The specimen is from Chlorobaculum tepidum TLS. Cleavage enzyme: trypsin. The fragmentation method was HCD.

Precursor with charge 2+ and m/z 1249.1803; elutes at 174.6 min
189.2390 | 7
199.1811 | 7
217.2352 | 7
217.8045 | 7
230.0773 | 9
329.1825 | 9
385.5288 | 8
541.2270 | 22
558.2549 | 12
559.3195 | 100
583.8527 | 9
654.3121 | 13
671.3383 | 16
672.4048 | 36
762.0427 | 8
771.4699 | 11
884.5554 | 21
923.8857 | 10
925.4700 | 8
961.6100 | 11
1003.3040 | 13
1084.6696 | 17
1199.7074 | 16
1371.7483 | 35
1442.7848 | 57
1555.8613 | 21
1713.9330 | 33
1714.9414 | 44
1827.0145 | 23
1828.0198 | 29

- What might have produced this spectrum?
  - LTNDNILGTIAGDDTVLVIPSTVR: 99%

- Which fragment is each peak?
  230.0773 int ND
329.1825 b3
541.2270 b5-NH3
558.2549 b5
559.3195 y5
654.3121 b6-NH3
671.3383 b6
672.4048 y6
771.4699 y7
884.5554 y8
925.4700 b9-NH3
1084.6696 y10
1199.7074 y11
1371.7483 y13
1442.7848 y14
1555.8613 y15
1713.9330 y17
1714.9414 y17 M+1
1827.0145 y18
1828.0198 y18 M+1

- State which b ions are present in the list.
  b3, b5 and b6.